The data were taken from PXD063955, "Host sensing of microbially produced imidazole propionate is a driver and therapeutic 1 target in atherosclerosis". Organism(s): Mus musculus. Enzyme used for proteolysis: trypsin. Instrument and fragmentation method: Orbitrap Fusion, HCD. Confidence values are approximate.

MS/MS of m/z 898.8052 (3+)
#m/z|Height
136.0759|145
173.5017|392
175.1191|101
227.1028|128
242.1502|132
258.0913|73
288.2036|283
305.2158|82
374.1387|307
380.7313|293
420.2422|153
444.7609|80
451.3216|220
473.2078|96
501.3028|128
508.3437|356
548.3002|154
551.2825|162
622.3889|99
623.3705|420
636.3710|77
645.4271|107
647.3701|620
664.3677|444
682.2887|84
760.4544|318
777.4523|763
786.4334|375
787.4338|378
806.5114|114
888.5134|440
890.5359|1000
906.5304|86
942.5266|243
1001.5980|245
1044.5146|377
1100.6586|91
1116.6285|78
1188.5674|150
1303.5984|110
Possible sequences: {"[TMTpro]-DQVLQLVYENGSPC[Carbamidomethyl]PSLSDLR": 0.90}
Modifications: a TMTpro tag on the N-terminus and carbamidomethylation on C14; Chemical formula: C110[13C]7H189N29[15N]2O39S; Calculated monoisotopic mass: 2693.3655 Da; Mass error: +10.5 ppm; Share of listed intensity explained: 36%; Backbone bonds with an ion: 12 of 20; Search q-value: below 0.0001; Protein match: Cation-independent mannose-6-phosphate receptor (Igf2r, Q07113); Taxon: Mus musculus; Neutral mass: 2693.394 Da
Labelled peaks: Imm-Y 136.08; y(1) 175.12; y(2) 288.20; whole tag 305.22; b(1) 420.24; b(2) 548.30; b(3) 647.37; b(4) 760.45; y(7) 787.43; b(5) 888.51; b(6) 1001.60; y(9) 1044.51; b(7) 1100.66; y(11) 1188.57